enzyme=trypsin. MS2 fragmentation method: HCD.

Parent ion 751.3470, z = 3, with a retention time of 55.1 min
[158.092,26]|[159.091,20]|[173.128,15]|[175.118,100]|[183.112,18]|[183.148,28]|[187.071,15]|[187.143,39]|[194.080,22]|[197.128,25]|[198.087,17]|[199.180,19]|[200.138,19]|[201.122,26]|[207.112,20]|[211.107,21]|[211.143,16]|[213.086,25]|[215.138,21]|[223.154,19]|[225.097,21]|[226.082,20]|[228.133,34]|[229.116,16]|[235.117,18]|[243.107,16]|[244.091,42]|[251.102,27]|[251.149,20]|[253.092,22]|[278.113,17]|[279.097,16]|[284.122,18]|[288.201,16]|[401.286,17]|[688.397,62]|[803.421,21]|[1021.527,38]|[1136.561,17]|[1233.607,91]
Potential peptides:
#1 VQDYNFDHPDAFDTGELLR (almost certain)
Calculated mass: 2251.0182 Da | Precursor error: +0.4 ppm | Share of listed intensity explained: 64% | Bond coverage: 9 of 18 | Observed mass: 2251.019 Da
Fragment ions:
- y1+, 175.12
- y2+, 288.20
- y3+, 401.29
- y6+, 688.40
- y7+, 803.42
- y9+, 1021.53
- y10+, 1136.56
- y11+, 1233.61
- b2+, 228.13
- y1-NH3+, 158.09
- b2-NH3+, 211.11
- a2+, 200.14
- DA internal, 187.07
- PD internal, 213.09
- DH-CO internal, 225.10
- HP internal, 235.12
- QD internal, 244.09
- DY-CO internal, 251.10
- DH internal, 253.09
- YN internal, 278.11
- DY internal, 279.10
- PDA internal, 284.12